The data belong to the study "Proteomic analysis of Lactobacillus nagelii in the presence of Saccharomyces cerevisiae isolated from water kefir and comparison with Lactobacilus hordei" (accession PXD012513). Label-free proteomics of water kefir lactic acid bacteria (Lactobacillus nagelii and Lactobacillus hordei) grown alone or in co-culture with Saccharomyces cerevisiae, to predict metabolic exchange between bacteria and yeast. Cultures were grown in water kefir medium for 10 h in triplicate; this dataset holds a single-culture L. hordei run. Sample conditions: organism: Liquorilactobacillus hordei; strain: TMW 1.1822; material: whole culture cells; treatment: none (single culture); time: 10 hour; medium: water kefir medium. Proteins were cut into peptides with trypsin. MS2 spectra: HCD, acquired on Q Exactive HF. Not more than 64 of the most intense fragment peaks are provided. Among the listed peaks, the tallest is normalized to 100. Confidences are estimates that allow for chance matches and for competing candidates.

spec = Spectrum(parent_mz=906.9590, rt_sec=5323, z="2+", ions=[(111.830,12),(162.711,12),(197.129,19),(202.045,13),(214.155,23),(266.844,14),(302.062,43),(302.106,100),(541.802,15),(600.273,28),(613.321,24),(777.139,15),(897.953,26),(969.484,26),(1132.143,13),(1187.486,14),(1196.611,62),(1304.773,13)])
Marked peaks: {"613.32": "y5", "969.48": "y8 +ENI", "1196.61": "y10 +NI", "600.27": "b5-NH3", "214.16": "a2", "897.95": "precursor-H2O^2+"}
Proposed sequence: QINNFNIENITTYTK
Confidence: possible
Precursor neutral mass: 1811.903 Da